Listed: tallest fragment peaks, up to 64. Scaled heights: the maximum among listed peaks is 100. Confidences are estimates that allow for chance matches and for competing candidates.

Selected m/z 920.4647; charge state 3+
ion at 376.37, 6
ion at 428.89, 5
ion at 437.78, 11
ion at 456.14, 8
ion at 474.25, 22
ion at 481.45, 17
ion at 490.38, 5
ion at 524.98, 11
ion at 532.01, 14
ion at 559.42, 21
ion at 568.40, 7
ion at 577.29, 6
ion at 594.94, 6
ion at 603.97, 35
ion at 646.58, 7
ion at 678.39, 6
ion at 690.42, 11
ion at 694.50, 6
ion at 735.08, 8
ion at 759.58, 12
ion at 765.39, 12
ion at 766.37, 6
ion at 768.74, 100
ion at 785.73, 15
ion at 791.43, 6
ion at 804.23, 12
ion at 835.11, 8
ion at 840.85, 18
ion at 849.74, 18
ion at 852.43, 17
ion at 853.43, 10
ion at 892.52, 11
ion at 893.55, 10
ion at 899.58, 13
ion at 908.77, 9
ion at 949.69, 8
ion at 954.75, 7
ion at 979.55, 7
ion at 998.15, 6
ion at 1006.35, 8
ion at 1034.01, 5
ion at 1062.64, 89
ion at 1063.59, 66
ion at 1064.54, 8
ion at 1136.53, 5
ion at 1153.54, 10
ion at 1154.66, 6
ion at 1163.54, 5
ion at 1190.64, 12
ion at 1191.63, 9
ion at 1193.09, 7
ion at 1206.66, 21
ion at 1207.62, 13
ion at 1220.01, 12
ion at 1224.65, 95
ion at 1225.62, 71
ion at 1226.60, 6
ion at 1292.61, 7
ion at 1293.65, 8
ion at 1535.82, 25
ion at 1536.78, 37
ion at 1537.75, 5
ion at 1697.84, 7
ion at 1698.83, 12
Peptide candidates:
1. (+229.16)-MSEITTSSSAPFTQPLSSNEIFR (very high)
Modifications: a TMT 6/10/11-plex tag on the N-terminus | Molecular formula: C117[13C]4H192N29[15N]O41S | Mass error: +1.3 ppm | Cleavages seen: 15 of 22 | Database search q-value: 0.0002 | Taxon: Homo sapiens | Residues whose order the peaks leave open: M1-E3, P11-F12, P15-L16, N19-E20, F22-R23
Assignments: y9²⁺ (532.01); b3 (577.29); y11²⁺ (646.58); y5 (678.39); b4 (690.42); b12²⁺ (735.08); y13-H2O²⁺ (759.58); y6 (765.39); y6+i (766.37); y13²⁺ (768.74); b13²⁺ (785.73); b5 (791.43); y14²⁺ (804.23); b14²⁺ (849.74); y7 (852.43); y7+i (853.43); b6 (892.52); b16²⁺ (954.75); b7 (979.55); b17²⁺ (998.15); y9 (1062.64); y9+i (1063.59); b9 (1153.54); b9+i (1154.66); b20²⁺ (1163.54); y10 (1190.64); y10+i (1191.63); b10-H2O (1206.66); b10-H2O+i (1207.62); b21²⁺ (1220.01); b10 (1224.65); b10+i (1225.62); y13 (1535.82); b14 (1697.84)

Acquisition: The sample was sourced from Homo sapiens. Sample conditions: run type: fraction series; strain: Jurkat; material: cells; health: T-cell acute lymphoblastic leukemia cell line; time: 4 hours; tmt channels: vehicle (DMSO) x3, ALV1 1 µM, ALV2 1 µM; fraction: 7. Proteins were proteolysed with trypsin. Tandem mass spectra were obtained on Orbitrap Fusion Lumos by means of CID fragmentation. Expect fragment mass errors of up to 0.5 m/z.